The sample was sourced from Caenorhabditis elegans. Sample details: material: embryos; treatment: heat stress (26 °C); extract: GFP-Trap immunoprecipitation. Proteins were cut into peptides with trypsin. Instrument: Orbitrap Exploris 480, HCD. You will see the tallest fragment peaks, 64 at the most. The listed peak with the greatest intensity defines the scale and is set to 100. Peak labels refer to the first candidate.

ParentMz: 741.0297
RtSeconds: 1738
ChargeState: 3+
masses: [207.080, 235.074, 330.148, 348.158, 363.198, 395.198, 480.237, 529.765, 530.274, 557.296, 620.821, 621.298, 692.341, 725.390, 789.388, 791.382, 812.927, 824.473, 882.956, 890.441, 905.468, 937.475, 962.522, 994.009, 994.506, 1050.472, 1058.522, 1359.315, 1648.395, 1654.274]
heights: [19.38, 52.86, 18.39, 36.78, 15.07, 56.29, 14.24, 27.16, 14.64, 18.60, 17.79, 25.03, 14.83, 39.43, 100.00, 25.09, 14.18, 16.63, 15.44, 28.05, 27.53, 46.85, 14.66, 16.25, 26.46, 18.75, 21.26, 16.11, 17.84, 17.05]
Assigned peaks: 207.08 a2, 235.07 b2, 330.15 b3-18, 348.16 b3, 363.20 y8-64(2+), 395.20 y8(2+), 480.24 b9(2+), 529.77 b10(2+), 621.30 y6, 692.34 y7, 725.39 y8-64, 789.39 y8, 791.38 b7, 890.44 y9, 905.47 y18-64(2+), 937.48 y18(2+), 994.01 y19(2+), 994.51 y19(2+) 13C, 1050.47 y10, 1058.52 b10
Best match: M[+15.9949]SIGETRPAVLC[+57.0215]TPAGAQAM[+15.9949]K (confident, 99%)
Mods: oxidation on M1, carbamidomethylation on C12 and oxidation on M20 | Backbone bonds with an ion: 10 of 20 | From protein: Anillin-like protein 1 (ani-1, Q9XTT4) | Position in protein: 138-158 | Species: Caenorhabditis elegans | Neutral mass: 2220.067 Da | Stretches of unproven order: M1-S2, G4-R7, P8-A9, G16-K21